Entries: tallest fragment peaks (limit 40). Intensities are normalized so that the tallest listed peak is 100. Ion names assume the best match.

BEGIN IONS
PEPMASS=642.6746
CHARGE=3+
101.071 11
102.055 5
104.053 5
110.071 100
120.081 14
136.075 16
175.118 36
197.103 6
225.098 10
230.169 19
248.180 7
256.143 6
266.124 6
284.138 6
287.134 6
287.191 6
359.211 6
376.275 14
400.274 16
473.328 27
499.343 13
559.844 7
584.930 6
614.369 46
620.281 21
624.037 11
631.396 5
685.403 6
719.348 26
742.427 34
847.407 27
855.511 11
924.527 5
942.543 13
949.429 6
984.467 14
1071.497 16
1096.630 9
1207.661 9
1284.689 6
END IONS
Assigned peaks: y1 +R 175.118; y5 620.281; y6 +V 719.348; y7 +Q 847.407; y8 +H 984.467; y9 +S 1071.497; b1 +(+229.16)-G 287.191; b2 +I 400.274; b3 +V 499.343; b4 +D 614.369; b5 +Q 742.427; b6 +L 855.511; b7 +S 942.543; b9 +HQ 1207.661; y2-NH3 287.134; b7-H2O 924.527; int SH-CO 197.103; int SH 225.098; int HQ 266.124; immonium Q 101.071; immonium E 102.055; immonium M 104.053; immonium H 110.071; cleaved tag 230.169
Candidate: (+229.16)-GIVDQLSHQVANMER
Chance of being right: 0.99
Modifications: a TMT 6/10/11-plex tag on the N-terminus
Formula: C78[13C]4H137N24[15N]O26S
Precursor mass error: +1.4 ppm
Share of listed intensity explained: 75%
Bond coverage: 11 of 14
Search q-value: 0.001
Protein match: RWD domain-containing protein 3 (NEMVEDRAFT_v1g239604, A7RNK0)
Precursor neutral mass: 1925.002 Da
Order not fixed by the main ion series: A11-E14

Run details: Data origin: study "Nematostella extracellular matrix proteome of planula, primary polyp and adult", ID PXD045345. Organism: Nematostella vectensis. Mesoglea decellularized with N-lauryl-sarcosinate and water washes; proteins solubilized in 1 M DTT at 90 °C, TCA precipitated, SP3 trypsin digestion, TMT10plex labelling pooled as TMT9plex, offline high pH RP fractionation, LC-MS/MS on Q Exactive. Sample details: material: decellularized mesoglea (extracellular matrix). Digestion of the proteins employed trypsin. For these measurements the instrument was Q Exactive.